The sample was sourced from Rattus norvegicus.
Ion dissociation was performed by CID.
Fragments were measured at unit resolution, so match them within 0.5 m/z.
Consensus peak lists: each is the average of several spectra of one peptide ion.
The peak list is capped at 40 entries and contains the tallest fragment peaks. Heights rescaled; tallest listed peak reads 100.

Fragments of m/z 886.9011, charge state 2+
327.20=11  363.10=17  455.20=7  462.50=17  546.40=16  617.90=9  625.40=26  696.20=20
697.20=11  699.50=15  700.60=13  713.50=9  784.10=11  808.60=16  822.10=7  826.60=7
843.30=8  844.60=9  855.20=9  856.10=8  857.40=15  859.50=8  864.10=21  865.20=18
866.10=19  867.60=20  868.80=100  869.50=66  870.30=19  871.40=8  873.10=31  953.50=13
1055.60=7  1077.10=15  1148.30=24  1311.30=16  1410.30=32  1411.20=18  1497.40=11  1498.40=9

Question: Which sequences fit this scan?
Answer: C[+39.9949]PDVYTTAWAYVSTR
Match probability: 99%

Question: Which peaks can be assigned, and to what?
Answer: {"y3": 363.10, "b4": 455.20, "b5": 617.90, "y5": 625.40, "y6": 696.20, "y6 M+1": 697.20, "b8-H2O": 873.10, "y8": 953.50, "b9": 1077.10, "b10": 1148.30, "b11": 1311.30, "b12": 1410.30, "b12 M+1": 1411.20, "b13": 1497.40, "b13 M+1": 1498.40}

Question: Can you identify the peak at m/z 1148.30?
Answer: The peak at m/z 1148.30 comes from b10, that is, the first 10 residues (CPDVYTTAWA), charge 1+.